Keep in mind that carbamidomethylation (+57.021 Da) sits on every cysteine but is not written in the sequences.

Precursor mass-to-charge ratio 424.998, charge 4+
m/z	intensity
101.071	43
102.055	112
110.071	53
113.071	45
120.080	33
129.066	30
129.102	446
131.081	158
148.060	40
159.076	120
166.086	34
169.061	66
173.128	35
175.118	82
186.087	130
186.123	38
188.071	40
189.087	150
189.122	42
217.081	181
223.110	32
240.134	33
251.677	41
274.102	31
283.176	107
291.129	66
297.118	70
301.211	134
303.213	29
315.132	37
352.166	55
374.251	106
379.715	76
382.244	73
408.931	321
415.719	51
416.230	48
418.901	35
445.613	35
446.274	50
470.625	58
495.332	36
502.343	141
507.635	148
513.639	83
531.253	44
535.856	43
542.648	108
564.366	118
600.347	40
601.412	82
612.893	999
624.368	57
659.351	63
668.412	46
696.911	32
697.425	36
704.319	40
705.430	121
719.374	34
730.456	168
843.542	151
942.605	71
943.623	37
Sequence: ASEGQPGKVIEVKAKR - 0.99
Modifications: none | Calculated mass: 1695.9632 Da | Explained intensity: 71% | Backbone bonds with an ion: 14 of 15
Peak labels: [(175.118, "y1"), (303.213, "y2"), (374.251, "y3"), (502.343, "y4"), (251.677, "y4++"), (601.412, "y5"), (301.211, "y5++"), (730.456, "y6"), (843.542, "y7"), (942.605, "y8"), (535.856, "y9++"), (564.366, "y10++"), (612.893, "y11++"), (408.931, "y11+++"), (705.430, "y13++"), (470.625, "y13+++"), (513.639, "y14+++"), (542.648, "y15+++"), (159.076, "b2"), (668.412, "y12-NH3++"), (696.911, "y13-NH3++"), (131.081, "a2"), (186.087, "int(GQ)"), (186.123, "int(GK)"), (189.087, "int(SE-CO)"), (217.081, "int(SE)"), (274.102, "int(SEG)"), (283.176, "int(PGK)"), (297.118, "int(EGQ-H2O)"), (315.132, "int(EGQ)"), (382.244, "int(PGKV)"), (495.332, "int(PGKVI)"), (624.368, "int(PGKVIE)"), (101.071, "Imm-Q"), (102.055, "Imm-E")]

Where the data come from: The sample analysed here came from Homo sapiens. Fragmentation was carried out by HCD.